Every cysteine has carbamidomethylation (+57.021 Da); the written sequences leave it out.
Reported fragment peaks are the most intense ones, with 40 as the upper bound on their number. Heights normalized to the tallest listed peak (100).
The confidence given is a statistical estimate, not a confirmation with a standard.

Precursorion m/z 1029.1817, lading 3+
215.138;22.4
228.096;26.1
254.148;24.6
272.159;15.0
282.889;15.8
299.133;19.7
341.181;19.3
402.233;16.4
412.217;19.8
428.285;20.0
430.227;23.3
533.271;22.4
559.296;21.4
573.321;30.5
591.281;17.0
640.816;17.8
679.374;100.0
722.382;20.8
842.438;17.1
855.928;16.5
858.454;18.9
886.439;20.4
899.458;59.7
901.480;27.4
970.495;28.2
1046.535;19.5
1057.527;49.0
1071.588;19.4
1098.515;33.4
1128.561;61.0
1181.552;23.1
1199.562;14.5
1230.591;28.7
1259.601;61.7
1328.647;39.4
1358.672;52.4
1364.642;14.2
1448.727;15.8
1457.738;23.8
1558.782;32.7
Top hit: LASSAPVWQQDSSAVTVVMASAGYPGSYKK
Probability: 90%
Lower-ranked matches: none
Modified residues: none
Formula: C137H213N35O44S
Precursor error: +0.2 ppm
Intensity explained: 62%
Measured neutral mass: 3084.523 Da
Order not shown by the fragments: L1-S3, S4-A5, P6-V7, W8-V15, P25-K30
Annotated peaks:
b3-H2O: 254.148
b3: 272.159
b4-H2O: 341.181
a5: 402.233
b5-H2O: 412.217
b5: 430.227
int PGSYK: 533.271
y6: 679.374
y7: 842.438
y8: 899.458
y9: 970.495
y10: 1057.527
y11: 1128.561
y23++: 1230.591
y12: 1259.601
y25++: 1328.647
y13: 1358.672
y14: 1457.738
y15: 1558.782

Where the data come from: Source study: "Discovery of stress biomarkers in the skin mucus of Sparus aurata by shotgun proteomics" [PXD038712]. The sample comes from Sparus aurata. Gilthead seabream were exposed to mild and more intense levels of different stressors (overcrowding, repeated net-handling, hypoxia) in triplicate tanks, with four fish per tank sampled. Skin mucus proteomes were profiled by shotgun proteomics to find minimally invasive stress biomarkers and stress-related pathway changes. Recorded for this sample: material: skin mucus; treatment: hypoxia. The protease used was trypsin. The mass spectrometer used for acquisition was Q Exactive.